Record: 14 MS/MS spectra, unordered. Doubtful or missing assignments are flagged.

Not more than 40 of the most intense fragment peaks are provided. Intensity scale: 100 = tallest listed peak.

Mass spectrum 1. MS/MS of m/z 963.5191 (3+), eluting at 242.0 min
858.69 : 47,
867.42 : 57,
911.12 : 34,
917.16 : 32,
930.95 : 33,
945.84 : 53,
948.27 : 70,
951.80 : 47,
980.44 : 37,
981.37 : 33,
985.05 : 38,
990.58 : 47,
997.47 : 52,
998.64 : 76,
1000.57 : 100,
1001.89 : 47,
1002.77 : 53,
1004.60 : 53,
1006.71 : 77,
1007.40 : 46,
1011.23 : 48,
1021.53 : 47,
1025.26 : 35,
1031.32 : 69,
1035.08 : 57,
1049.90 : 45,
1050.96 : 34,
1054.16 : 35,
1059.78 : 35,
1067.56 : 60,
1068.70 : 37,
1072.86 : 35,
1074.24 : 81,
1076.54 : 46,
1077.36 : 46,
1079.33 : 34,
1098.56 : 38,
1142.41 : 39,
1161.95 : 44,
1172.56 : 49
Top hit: no reliable match

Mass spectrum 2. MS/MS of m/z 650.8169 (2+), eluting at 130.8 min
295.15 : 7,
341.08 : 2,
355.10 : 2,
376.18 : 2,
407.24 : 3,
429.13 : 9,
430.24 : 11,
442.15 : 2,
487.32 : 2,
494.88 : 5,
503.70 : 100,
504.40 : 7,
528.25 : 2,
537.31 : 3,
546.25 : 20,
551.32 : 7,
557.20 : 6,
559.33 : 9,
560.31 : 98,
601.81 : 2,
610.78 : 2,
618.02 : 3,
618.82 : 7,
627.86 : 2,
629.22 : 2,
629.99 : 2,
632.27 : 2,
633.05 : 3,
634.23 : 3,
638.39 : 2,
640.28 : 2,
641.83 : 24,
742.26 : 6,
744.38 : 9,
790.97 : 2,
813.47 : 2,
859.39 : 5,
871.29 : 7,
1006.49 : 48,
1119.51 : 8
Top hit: (+229.16)-TVEGQDM(+15.99)LY
Reliability: 99%
Bond coverage: 6 of 8
Labelled peaks: 295.15 = y2 | 430.24 = b2 | 442.15 = y3 | 557.20 = y4 | 559.33 = b3 | 641.83 = precursor-H2O^2 | 742.26 = y6 | 744.38 = b5 | 859.39 = b6 | 871.29 = y7 | 1006.49 = b7 | 1119.51 = b8

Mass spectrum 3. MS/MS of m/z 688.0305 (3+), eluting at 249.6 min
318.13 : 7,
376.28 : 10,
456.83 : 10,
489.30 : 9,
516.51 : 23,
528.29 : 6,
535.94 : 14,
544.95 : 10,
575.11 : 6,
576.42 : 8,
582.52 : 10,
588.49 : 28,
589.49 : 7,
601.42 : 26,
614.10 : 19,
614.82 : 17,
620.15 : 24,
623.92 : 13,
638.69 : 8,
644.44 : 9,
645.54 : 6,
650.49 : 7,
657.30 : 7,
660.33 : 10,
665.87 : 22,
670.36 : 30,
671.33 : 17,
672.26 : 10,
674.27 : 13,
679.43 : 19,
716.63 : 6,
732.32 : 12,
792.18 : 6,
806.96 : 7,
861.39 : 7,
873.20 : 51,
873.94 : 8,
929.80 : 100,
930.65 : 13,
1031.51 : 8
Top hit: (+229.16)-APALGGSFTGLEPM(+15.99)GLIW
Reliability: 90%
Bond coverage: 7 of 17
Labelled peaks: 318.13 = y2 | 516.51 = b9^2 | 535.94 = b10-H2O^2 | 544.95 = b10^2 | 582.52 = b4 | 601.42 = b11^2 | 665.87 = b12^2 | 732.32 = y6 | 861.39 = y7 | 873.20 = b16^2 | 929.80 = b17^2 | 1031.51 = y9 or b9

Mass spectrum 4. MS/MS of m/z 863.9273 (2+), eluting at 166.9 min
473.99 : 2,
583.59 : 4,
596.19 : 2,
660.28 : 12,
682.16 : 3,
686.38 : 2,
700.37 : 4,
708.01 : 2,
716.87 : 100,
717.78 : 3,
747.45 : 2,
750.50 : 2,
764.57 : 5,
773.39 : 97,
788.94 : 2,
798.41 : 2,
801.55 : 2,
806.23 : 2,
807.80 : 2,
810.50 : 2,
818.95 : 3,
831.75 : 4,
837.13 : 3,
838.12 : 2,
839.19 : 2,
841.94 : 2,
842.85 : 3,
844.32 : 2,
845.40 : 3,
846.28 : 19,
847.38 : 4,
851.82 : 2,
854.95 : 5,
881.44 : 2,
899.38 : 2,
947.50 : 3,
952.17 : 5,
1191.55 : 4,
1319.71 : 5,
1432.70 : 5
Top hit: (+229.16)-TQGC(+57.02)AVTDEQLLY
Reliability: 90%
Bond coverage: 5 of 12
Labelled peaks: 660.28 = b10^2 | 846.28 = b6 | 847.38 = b6 isotope | 854.95 = precursor-H2O^2 | 947.50 = b7 | 1191.55 = b9 | 1319.71 = b10 | 1432.70 = b11

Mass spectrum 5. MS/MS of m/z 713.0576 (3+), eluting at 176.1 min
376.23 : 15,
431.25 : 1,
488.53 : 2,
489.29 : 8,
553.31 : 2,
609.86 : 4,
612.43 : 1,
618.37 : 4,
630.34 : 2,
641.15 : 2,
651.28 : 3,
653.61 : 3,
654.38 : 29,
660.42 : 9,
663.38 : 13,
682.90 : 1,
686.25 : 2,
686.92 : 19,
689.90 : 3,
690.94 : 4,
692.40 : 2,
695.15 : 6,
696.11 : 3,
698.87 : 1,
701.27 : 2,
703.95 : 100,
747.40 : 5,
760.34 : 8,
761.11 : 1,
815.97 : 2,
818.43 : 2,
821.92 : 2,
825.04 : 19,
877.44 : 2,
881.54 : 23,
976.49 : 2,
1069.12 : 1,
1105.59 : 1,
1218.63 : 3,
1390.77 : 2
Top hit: (+229.16)-SSGETSVVELTAEELK(+229.16)
Reliability: 90%
Bond coverage: 9 of 15
Labelled peaks: 376.23 = y1 | 489.29 = y2 | 609.86 = b10^2 | 618.37 = y3 | 651.28 = b11-H2O^2 | 660.42 = b11^2 | 663.38 = a5 | 686.92 = b12-H2O^2 | 747.40 = y4 | 760.34 = b6-H2O or b13^2 | 818.43 = y5 | 825.04 = b14^2 | 877.44 = b7 | 881.54 = b15^2 | 976.49 = b8 | 1105.59 = b9 | 1218.63 = b10 | 1390.77 = b12

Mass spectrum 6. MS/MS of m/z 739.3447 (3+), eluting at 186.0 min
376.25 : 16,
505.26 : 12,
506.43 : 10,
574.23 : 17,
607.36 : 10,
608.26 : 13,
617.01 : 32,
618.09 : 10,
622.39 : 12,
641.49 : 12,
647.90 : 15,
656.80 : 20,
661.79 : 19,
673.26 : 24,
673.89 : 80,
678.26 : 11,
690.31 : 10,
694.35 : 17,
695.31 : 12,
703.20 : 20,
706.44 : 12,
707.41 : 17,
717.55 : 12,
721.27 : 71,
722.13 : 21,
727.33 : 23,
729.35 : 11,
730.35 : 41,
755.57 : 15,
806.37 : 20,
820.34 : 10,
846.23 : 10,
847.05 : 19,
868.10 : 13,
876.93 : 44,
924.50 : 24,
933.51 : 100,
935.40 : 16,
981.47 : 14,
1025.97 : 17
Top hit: (+229.16)-M(+15.99)TEAQEDGQSTSELIGQF
Reliability: 90%
Bond coverage: 11 of 17
Labelled peaks: 607.36 = b3 | 661.79 = b10^2 | 678.26 = b4 | 706.44 = y6 | 806.37 = b5 | 820.34 = b13^2 | 868.10 = b14-H2O^2 | 876.93 = b14^2 | 924.50 = b15-H2O^2 | 933.51 = b15^2 | 935.40 = b6 | 981.47 = y9 | 1025.97 = b17^2

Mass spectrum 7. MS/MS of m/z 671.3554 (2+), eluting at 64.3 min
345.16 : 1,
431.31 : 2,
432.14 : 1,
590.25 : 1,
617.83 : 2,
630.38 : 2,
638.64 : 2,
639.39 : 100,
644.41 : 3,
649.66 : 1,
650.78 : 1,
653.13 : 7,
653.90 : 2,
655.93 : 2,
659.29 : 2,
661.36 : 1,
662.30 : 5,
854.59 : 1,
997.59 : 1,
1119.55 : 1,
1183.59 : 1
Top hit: (+229.16)-DSASASM(+15.99)AK(+229.16)
Reliability: 75%
Labelled peaks: 590.25 = b4 | 644.41 = b5-NH3 | 661.36 = b5 | 662.30 = precursor-H2O^2

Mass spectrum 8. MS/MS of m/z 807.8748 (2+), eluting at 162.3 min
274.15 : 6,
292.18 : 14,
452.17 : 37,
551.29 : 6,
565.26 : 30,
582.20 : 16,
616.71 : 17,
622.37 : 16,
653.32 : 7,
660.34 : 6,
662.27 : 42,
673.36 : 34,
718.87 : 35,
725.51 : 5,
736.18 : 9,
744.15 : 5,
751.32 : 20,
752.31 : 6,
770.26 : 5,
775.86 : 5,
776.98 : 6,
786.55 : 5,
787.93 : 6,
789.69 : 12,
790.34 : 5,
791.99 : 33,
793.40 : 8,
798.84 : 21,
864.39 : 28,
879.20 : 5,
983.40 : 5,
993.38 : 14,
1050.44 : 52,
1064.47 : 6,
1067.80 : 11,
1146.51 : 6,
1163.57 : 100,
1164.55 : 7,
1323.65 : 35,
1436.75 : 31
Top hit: (+229.16)-SSFANQGEIC(+57.02)LC(+57.02)
Reliability: 99%
Bond coverage: 7 of 11
Labelled peaks: 274.15 = y2-H2O | 292.18 = y2 | 452.17 = y3 | 551.29 = b3 | 565.26 = y4 | 622.37 = b4 | 751.32 = y6 | 752.31 = y6 isotope | 798.84 = precursor-H2O^2 | 864.39 = b6 | 993.38 = y8 | 1050.44 = b8 | 1064.47 = y9 | 1146.51 = b9-NH3 | 1163.57 = b9 | 1164.55 = b9 isotope | 1323.65 = b10 | 1436.75 = b11

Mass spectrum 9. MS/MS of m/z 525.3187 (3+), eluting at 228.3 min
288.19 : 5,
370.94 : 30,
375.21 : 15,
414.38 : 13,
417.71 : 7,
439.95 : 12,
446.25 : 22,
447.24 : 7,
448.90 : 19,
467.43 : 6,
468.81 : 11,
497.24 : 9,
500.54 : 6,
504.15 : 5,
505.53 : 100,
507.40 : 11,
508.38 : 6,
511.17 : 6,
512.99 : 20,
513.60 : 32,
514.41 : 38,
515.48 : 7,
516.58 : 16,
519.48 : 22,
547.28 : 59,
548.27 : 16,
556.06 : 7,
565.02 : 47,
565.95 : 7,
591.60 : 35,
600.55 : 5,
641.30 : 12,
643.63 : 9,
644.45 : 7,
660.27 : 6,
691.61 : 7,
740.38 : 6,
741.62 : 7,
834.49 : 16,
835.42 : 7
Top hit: (+229.16)-IGQIVSSITASLR
Reliability: 99%
Bond coverage: 8 of 12
Labelled peaks: 288.19 = y2 | 370.94 = b5^2 | 375.21 = y3 | 414.38 = b6^2 | 417.71 = y8^2 | 446.25 = y4 | 447.24 = y4 isotope | 448.90 = b7-H2O^2 | 467.43 = y9^2 | 505.53 = b8-H2O^2 | 514.41 = b8^2 | 519.48 = precursor-H2O^3 | 547.28 = y5 | 548.27 = y5 isotope | 565.02 = b9^2 | 591.60 = b10-H2O^2 | 600.55 = b10^2 | 641.30 = b4 | 660.27 = y6 | 740.38 = b5 | 834.49 = y8 | 835.42 = y8 isotope

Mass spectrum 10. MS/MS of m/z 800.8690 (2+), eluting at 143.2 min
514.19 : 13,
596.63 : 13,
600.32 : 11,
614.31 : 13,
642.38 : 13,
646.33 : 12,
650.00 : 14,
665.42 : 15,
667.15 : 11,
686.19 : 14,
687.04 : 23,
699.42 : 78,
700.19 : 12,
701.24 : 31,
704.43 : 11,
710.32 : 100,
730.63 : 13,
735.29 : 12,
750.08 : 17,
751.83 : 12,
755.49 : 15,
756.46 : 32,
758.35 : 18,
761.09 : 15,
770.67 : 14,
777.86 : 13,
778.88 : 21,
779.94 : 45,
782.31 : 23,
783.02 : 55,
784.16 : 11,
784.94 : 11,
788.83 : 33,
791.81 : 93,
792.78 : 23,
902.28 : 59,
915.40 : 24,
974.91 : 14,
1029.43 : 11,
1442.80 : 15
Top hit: (+229.16)-AADLVSENC(+57.02)ETY
Reliability: 70%
Labelled peaks: 600.32 = b4 | 686.19 = y5 | 699.42 = b5 | 791.81 = precursor-H2O^2 | 902.28 = y7 | 915.40 = b7 | 1029.43 = b8

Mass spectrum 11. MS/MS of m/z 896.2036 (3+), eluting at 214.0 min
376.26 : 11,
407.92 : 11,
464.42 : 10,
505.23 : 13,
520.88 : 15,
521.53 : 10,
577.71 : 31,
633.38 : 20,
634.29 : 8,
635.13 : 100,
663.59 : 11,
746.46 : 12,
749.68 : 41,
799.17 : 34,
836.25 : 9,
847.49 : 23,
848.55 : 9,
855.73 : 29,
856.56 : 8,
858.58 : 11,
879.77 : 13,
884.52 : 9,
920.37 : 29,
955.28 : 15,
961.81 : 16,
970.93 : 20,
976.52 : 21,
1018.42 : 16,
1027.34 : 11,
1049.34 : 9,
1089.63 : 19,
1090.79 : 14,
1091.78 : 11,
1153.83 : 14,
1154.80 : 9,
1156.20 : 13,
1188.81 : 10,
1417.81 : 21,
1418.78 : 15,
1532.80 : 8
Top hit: (+229.16)-K(+229.16)VQLLLN(+0.98)GGDVLETLQEK(+229.16) at M+1
Reliability: 90%
Bond coverage: 14 of 17
Labelled peaks: 376.26 = y1 | 407.92 = b3^2 | 464.42 = b4^2 | 505.23 = y2 | 520.88 = b5^2 | 577.71 = b6^2 | 633.38 = y3 | 634.29 = y3 isotope | 635.13 = b7^2 | 663.59 = b8^2 | 746.46 = y4 | 749.68 = b10^2 | 799.17 = b11^2 | 847.49 = y5 | 848.55 = y5 isotope | 855.73 = b12^2 | 920.37 = b13^2 | 961.81 = b14-H2O^2 | 970.93 = b14^2 | 976.52 = y6 | 1027.34 = b15^2 | 1089.63 = y7 | 1090.79 = y7 isotope | 1153.83 = b6 | 1154.80 = b6 isotope | 1188.81 = y8 | 1417.81 = y11 | 1418.78 = y11 isotope | 1532.80 = y12

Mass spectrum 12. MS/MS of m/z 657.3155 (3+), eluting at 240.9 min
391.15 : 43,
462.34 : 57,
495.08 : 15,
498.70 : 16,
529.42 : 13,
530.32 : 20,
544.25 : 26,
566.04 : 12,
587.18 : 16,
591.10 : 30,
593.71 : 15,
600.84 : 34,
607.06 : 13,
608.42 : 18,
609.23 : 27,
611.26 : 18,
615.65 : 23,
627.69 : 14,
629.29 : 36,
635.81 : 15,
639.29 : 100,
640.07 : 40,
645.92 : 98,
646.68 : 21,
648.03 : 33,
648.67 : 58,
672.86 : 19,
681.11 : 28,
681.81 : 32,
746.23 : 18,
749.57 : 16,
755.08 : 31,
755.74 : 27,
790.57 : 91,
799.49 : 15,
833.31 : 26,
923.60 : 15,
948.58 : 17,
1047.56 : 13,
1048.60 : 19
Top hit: (+229.16)-DM(+15.99)DLIDVNEAFAPQF
Reliability: 90%
Bond coverage: 8 of 14
Labelled peaks: 391.15 = y3 | 462.34 = y4 | 607.06 = b3 | 609.23 = y5 | 645.92 = b9^2 | 681.81 = b10^2 | 755.08 = b11^2 | 790.57 = b12^2 | 833.31 = b5 | 948.58 = b6 | 1047.56 = b7

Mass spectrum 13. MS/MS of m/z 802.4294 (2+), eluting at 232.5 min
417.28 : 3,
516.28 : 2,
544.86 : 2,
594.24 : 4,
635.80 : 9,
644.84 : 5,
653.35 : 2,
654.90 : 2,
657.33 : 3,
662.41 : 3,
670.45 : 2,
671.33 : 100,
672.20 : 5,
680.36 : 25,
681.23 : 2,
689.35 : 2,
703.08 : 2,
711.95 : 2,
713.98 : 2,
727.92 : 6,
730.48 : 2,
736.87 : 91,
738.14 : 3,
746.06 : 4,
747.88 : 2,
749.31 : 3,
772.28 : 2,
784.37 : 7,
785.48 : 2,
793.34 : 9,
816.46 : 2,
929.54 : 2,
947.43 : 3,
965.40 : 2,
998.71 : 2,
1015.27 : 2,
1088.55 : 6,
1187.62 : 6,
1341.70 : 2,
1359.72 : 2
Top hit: (+229.16)-DGPSAGC(+57.02)TIVTALL
Reliability: 90%
Bond coverage: 4 of 13
Labelled peaks: 417.28 = y4 | 516.28 = y5 | 657.33 = b5 | 793.34 = precursor-H2O^2 | 929.54 = y9-H2O | 1088.55 = b9 | 1187.62 = b10 | 1341.70 = b12-H2O | 1359.72 = b12

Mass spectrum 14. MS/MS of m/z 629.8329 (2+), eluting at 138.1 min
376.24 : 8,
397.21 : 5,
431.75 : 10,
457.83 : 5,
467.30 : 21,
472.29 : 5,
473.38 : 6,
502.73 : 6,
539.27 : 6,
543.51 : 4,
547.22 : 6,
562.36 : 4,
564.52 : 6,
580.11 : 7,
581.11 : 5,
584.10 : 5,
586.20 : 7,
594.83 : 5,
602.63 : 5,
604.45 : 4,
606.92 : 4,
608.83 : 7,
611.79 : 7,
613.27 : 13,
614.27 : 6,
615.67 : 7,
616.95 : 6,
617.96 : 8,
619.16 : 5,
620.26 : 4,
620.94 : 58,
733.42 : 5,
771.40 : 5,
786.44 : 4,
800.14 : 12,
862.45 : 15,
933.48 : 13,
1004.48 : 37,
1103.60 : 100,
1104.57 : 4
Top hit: (+229.16)-LENFEAAVH
Reliability: 99%
Bond coverage: 7 of 8
Labelled peaks: 397.21 = y4 | 472.29 = b2 | 586.20 = b3 | 620.94 = precursor-H2O^2 | 733.42 = b4 | 862.45 = b5 | 933.48 = b6 | 1004.48 = b7 | 1103.60 = b8 | 1104.57 = b8 isotope

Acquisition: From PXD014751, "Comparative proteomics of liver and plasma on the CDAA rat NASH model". The sample comes from Rattus norvegicus. Sample details: strain: Han Wistar (RjHan:WI); time: 12 weeks on diet; diet: CDAA and CSAA animals mixed in one TMT plex. The peptides come from proteins digested with trypsin. Data were collected with CID fragmentation on Orbitrap Fusion Lumos. Fragments were measured at unit resolution, so match them within 0.5 m/z.